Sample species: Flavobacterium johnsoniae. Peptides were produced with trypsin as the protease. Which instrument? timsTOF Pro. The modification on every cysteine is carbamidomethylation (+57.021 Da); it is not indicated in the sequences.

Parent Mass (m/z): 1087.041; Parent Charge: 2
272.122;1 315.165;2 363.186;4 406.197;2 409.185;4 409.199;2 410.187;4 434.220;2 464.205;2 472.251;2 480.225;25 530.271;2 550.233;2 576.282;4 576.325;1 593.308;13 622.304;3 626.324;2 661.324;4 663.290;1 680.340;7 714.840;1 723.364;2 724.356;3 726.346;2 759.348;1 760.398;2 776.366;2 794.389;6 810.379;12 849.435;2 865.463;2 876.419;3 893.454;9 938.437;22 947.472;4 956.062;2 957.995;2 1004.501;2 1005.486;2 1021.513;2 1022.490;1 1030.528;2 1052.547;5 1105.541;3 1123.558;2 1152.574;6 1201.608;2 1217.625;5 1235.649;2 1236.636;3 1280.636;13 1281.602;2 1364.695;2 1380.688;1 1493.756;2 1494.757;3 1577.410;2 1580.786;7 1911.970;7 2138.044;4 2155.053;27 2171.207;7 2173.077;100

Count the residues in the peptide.
20 amino acid residues.

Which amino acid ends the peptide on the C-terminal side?
Lysine [K].

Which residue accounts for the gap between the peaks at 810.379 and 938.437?
Difference 128.058, in line with glutamine (Q) (residue mass 128.059).

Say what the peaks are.
363.186 (y3 +SEK), 434.220 (y4 +A), 622.304 (y6 +ST), 723.364 (y7 +T), 810.379 (y8 +S), 938.437 (y9 +Q), 1152.574 (y11 +TI), 1280.636 (y12 +Q), 1493.756 (y14 +NV), 1580.786 (y15 +S), 1911.970 (y18 +FAL), 409.185 (b3 +NFF), 480.225 (b4 +A), 593.308 (b5 +L), 680.340 (b6 +S), 794.389 (b7 +N), 893.454 (b8 +V), 1021.513 (b9 +Q), 1235.649 (b11 +TI), 947.472 (y18-H2O²⁺), 576.282 (b5-NH3), 776.366 (b7-H2O), 876.419 (b8-NH3), 1004.501 (b9-NH3), 1105.541 (b10-NH3), 1217.625 (b11-H2O), 865.463 (a8), 2173.077 (prec), 315.165 (LSN internal), 1494.757 (y14 isotope)

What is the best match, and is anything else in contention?
  NFFALSNVQTIQSTSTASEK 0.99